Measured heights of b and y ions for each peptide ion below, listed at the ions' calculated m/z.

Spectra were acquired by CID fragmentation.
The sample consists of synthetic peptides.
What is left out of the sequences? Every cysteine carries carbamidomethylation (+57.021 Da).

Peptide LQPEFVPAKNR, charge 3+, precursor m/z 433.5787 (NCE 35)
145.085:0.1[y2++] 175.119:0.1[y1+] 209.132:0.2[y3++] 242.150:19.3[b2+] 289.162:0.1[y2+] 293.177:0.5[y5++] 339.203:0.1[b3+] 342.711:0.2[y6++] 416.245:0.9[y7++] 417.257:0.1[y3+]
468.245:0.1[b4+] 480.767:0.1[y8++] 505.787:0.1[b9++] 529.293:100.0[y9++] 562.809:0.1[b10++] 585.347:1.4[y5+] 593.322:0.4[y10++] 615.314:0.1[b5+] 684.415:0.1[y6+] 714.382:0.1[b6+]
811.435:0.1[b7+] 831.484:0.1[y7+] 882.472:0.1[b8+] 960.526:0.1[y8+]

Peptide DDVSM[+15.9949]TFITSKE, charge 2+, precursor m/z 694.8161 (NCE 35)
231.061:2.6[b2+] 276.155:15.8[y2+] 330.130:10.6[b3+] 363.187:29.9[y3+] 413.221:0.9[y7++] 417.162:6.2[b4+] 464.235:100.0[y4+] 530.255:6.8[y9++] 564.197:18.3[b5+] 577.319:38.2[y5+]
579.789:14.8[y10++] 621.290:47.1[b11++] 637.303:7.3[y11++] 665.245:13.8[b6+] 724.388:20.7[y6+] 812.313:21.1[b7+] 825.435:26.8[y7+] 925.397:68.9[b8+] 972.471:14.1[y8+] 1026.445:29.9[b9+]
1059.503:57.4[y9+] 1113.477:23.9[b10+] 1158.571:3.8[y10+] 1241.572:14.3[b11+]

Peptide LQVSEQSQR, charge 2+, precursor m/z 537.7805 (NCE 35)
175.119:1.6[y1+] 242.150:50.3[b2+] 259.638:0.1[y4++] 303.178:2.8[y2+] 324.159:0.7[y5++] 341.218:18.7[b3+] 367.675:0.3[y6++] 390.210:10.8[y3+] 417.209:2.2[y7++] 428.250:2.7[b4+]
481.239:6.3[y8++] 518.268:10.8[y4+] 557.293:2.8[b5+] 647.311:10.1[y5+] 685.352:4.0[b6+] 734.343:64.4[y6+] 772.384:1.5[b7+] 833.411:100.0[y7+] 900.442:2.7[b8+] 961.470:0.5[y8+]

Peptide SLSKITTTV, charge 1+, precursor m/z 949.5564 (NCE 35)
288.155:1.2[b3+] 320.182:0.3[y3+] 416.250:15.9[b4+] 421.229:0.2[y4+] 529.334:64.7[b5+] 534.313:1.8[y5+] 630.382:46.0[b6+] 662.408:9.5[y6+] 731.430:67.2[b7+] 749.440:17.3[y7+]
832.477:100.0[b8+] 862.524:0.4[y8+]

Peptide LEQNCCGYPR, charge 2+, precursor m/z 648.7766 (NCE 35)
243.134:11.0[b2+] 272.172:86.6[y2+] 371.193:8.3[b3+] 406.663:1.9[y6++] 435.235:15.3[y3+] 463.684:0.7[y7++] 485.235:7.1[b4+] 492.257:24.8[y4+] 527.713:100.0[y8++] 592.235:9.9[y9++]
652.287:1.4[y5+] 805.297:5.7[b6+] 812.318:23.7[y6+] 862.318:5.9[b7+] 926.361:40.5[y7+] 1025.381:48.4[b8+] 1054.419:27.8[y8+] 1122.434:2.9[b9+] 1183.462:0.9[y9+]

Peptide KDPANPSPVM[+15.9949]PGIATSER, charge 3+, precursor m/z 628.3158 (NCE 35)
175.119:0.1[y1+] 244.129:1.4[b2+] 263.635:0.1[b5++] 282.143:0.6[y5++] 304.162:0.8[y2+] 312.161:0.5[b6++] 338.685:0.4[y6++] 341.182:0.5[b3+] 355.677:1.3[b7++] 367.196:0.2[y7++]
391.194:3.4[y3+] 404.203:1.8[b8++] 412.219:2.4[b4+] 415.722:61.1[y8++] 453.738:5.3[b9++] 489.240:19.8[y9++] 492.241:13.7[y4+] 526.262:12.1[b5+] 527.255:64.1[b10++] 538.774:0.7[y10++]
563.278:30.5[y5+] 575.782:2.5[b11++] 587.300:12.7[y11++] 604.292:5.6[b12++] 660.834:26.5[b13++] 676.362:7.9[y6+] 679.343:21.7[y13++] 696.353:13.6[b14++] 710.347:13.3[b7+] 733.384:4.4[y7+]
736.364:2.1[y14++] 746.877:6.2[b15++] 790.393:1.0[b16++] 807.400:0.5[b8+] 820.409:5.7[y16++] 830.437:100.0[y8+] 854.914:1.0[b17++] 877.923:0.6[y17++] 906.468:13.0[b9+] 977.472:6.3[y9+]
1053.503:26.2[b10+] 1076.541:0.5[y10+] 1150.556:0.1[b11+] 1173.593:2.3[y11+] 1207.578:0.1[b12+] 1320.662:0.1[b13+]

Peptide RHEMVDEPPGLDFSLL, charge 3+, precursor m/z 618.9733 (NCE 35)
212.109:0.1[b3++] 245.186:2.1[y2+] 277.629:0.4[b4++] 327.163:0.5[b5++] 332.218:1.1[y3+] 384.677:1.2[b6++] 423.210:0.5[b3+] 449.198:6.5[b7++] 479.286:1.2[y4+] 497.724:2.8[b8++]
546.251:1.4[b9++] 554.250:2.8[b4+] 594.313:4.4[y5+] 631.303:8.1[b11++] 653.319:0.7[b5+] 688.817:5.6[b12++] 707.397:0.4[y6+] 762.351:9.5[b13++] 764.419:0.3[y7+] 768.346:0.8[b6+]
805.867:32.6[b14++] 861.472:1.3[y8+] 862.409:100.0[b15++] 897.388:2.1[b7+] 958.524:2.6[y9+] 994.441:0.1[b8+] 1087.567:0.3[y10+] 1148.515:0.1[b10+] 1202.594:0.1[y11+] 1261.599:0.1[b11+]

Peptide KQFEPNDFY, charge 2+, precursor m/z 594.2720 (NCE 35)
182.081:18.8[y1+] 257.161:1.7[b2+] 267.140:0.2[b4++] 329.150:29.6[y2+] 404.229:11.6[b3+] 430.201:10.2[b7++] 444.177:2.9[y3+] 503.735:99.6[b8++] 533.272:100.0[b4+] 558.219:2.4[y4+]
630.325:1.7[b5+] 655.272:99.1[y5+] 744.367:8.2[b6+] 784.315:10.8[y6+] 859.394:52.8[b7+] 931.383:4.9[y7+] 1006.463:75.5[b8+] 1059.442:0.2[y8+]

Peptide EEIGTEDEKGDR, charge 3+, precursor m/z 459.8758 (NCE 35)
175.119:0.8[y1+] 238.135:0.8[y4++] 259.092:2.1[b2+] 302.656:3.7[y5++] 347.167:1.0[y3+] 360.170:4.8[y6++] 372.177:1.0[b3+] 424.691:58.3[y7++] 429.198:0.6[b4+] 475.215:20.3[y8++]
475.262:20.3[y4+] 503.725:100.0[y9++] 516.230:0.3[b9++] 530.246:0.3[b5+] 560.267:32.6[y10++] 604.305:0.8[y5+] 624.789:1.5[y11++] 719.332:0.1[y6+] 774.315:0.3[b7+]

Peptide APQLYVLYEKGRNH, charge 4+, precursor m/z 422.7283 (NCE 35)
135.563:0.1[y2++] 142.745:0.3[y3+++] 156.077:1.0[y1+] 161.752:0.1[y4+++] 169.097:1.4[b2+] 204.451:0.1[y5+++] 242.125:0.5[y4++] 247.465:0.3[y6+++] 270.120:0.2[y2+] 297.156:1.0[b3+]
301.819:5.4[y7+++] 306.172:2.5[y5++] 339.514:23.7[y8+++] 370.694:5.9[y6++] 372.537:9.0[y9+++] 410.240:9.2[b4+] 426.221:0.1[y3+] 426.891:0.6[y10+++] 452.225:56.4[y7++] 464.586:3.4[y11+++]
473.598:0.2[b12+++] 483.242:1.4[y4+] 507.272:6.3[y12+++] 508.767:100.0[y8++] 511.612:2.3[b13+++] 539.623:20.6[y13+++] 558.301:32.8[y9++] 573.303:24.9[b5+] 603.332:0.2[b10++] 611.337:0.8[y5+]
631.843:0.1[b11++] 639.833:2.3[y10++] 672.372:20.8[b6+] 696.375:0.6[y11++] 740.380:0.3[y6+] 760.404:0.2[y12++] 785.456:1.6[b7+] 903.443:0.1[y7+] 948.519:0.1[b8+] 1077.562:0.1[b9+]

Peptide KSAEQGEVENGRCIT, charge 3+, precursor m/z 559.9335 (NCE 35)
216.134:0.1[b2+] 233.150:0.5[y2+] 272.640:0.1[b5++] 275.144:0.1[y4++] 287.171:0.7[b3+] 301.151:0.2[b6++] 303.655:0.1[y5++] 360.677:3.2[y6++] 365.672:1.7[b7++] 393.180:1.2[y3+]
415.206:3.5[b8++] 416.214:2.1[b4+] 425.198:3.3[y7++] 474.732:2.6[y8++] 479.727:10.1[b9++] 536.749:4.2[b10++] 539.253:0.9[y9++] 544.273:2.0[b5+] 565.260:0.3[b11++] 601.294:0.8[b6+]
606.303:4.8[y5+] 631.793:0.4[y11++] 643.310:5.0[b12++] 696.315:0.2[y12++] 720.346:7.8[y6+] 723.326:30.1[b13++] 730.337:5.7[b7+] 775.349:0.4[y14++] 779.868:100.0[b14++] 829.405:4.3[b8+]
849.388:2.5[y7+] 948.457:0.6[y8+] 958.448:2.3[b9+] 1072.491:0.1[b10+] 1134.521:0.1[y10+]

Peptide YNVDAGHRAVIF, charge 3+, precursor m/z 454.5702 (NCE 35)
166.086:42.7[y1+] 278.114:19.6[b2+] 279.170:12.2[y2+] 303.192:0.2[y5++] 371.722:23.1[y6++] 377.182:3.8[b3+] 378.239:1.0[y3+] 379.167:1.3[b7++] 400.232:2.2[y7++] 435.751:19.2[y8++]
449.276:0.8[y4+] 457.217:0.2[b8++] 492.209:6.8[b4+] 493.264:18.2[y9++] 542.799:100.0[y10++] 563.246:0.6[b5+] 598.812:90.7[b11++] 599.820:59.7[y11++] 605.377:3.2[y5+] 620.267:0.4[b6+]
742.436:51.2[y6+] 757.326:0.2[b7+] 799.457:0.5[y7+] 870.494:0.4[y8+] 913.427:0.1[b8+] 984.465:0.1[b9+] 985.521:0.4[y9+] 1083.533:0.3[b10+] 1084.590:0.3[y10+]

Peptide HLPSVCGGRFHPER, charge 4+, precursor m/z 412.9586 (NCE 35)
126.079:0.1[b2++] 174.605:0.1[b3++] 175.119:1.7[y1+] 180.096:0.1[y4+++] 201.111:7.2[y3++] 229.119:0.1[y5+++] 251.150:20.8[b2+] 267.655:1.3[b5++] 269.640:0.2[y4++] 281.152:0.1[y6+++]
300.160:0.2[y7+++] 304.162:1.9[y2+] 319.167:1.0[y8+++] 322.164:0.1[b9+++] 343.174:0.2[y5++] 347.671:0.6[b6++] 348.203:0.5[b3+] 372.510:14.9[y9+++] 376.181:0.4[b7++] 401.214:6.6[y3+]
404.692:3.8[b8++] 405.533:3.9[y10+++] 421.225:0.2[y6++] 434.544:0.5[y11+++] 435.235:8.0[b4+] 449.736:1.2[y7++] 466.895:100.0[y12+++] 478.246:29.9[y8++] 482.743:2.1[b9++] 492.238:0.8[b13+++]
504.589:8.0[y13+++] 534.303:5.9[b5+] 538.273:0.3[y4+] 556.277:1.6[b10++] 558.262:45.7[y9++] 607.796:6.7[y10++] 624.806:7.3[b11++] 651.312:7.3[y11++] 673.333:0.1[b12++] 685.342:0.2[y5+]
694.334:0.2[b6+] 699.838:0.7[y12++] 808.377:0.1[b8+] 955.486:0.1[y8+] 1111.547:0.1[b10+]

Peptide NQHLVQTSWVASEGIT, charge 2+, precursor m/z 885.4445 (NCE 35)
290.171:0.8[y3+] 380.168:1.9[b3+] 419.214:2.9[y4+] 493.252:4.3[b4+] 506.246:9.1[y5+] 547.773:1.5[b9++] 577.283:13.7[y6+] 592.320:12.0[b5+] 597.307:2.6[b10++] 632.825:4.9[b11++]
676.341:15.1[b12++] 676.351:15.1[y7+] 720.379:15.0[b6+] 740.863:12.6[b13++] 764.394:2.1[y14++] 769.373:58.5[b14++] 821.426:15.5[b7+] 825.915:100.0[b15++] 828.423:3.0[y15++] 862.430:11.3[y8+]
908.458:6.2[b8+] 949.463:4.0[y9+] 1050.510:5.9[y10+] 1094.538:12.6[b9+] 1178.569:9.7[y11+] 1193.606:51.7[b10+] 1264.643:39.0[b11+] 1277.637:3.6[y12+] 1351.675:8.0[b12+] 1390.721:0.3[y13+]
1480.718:4.9[b13+] 1527.780:1.2[y14+] 1537.739:2.3[b14+] 1650.823:0.1[b15+]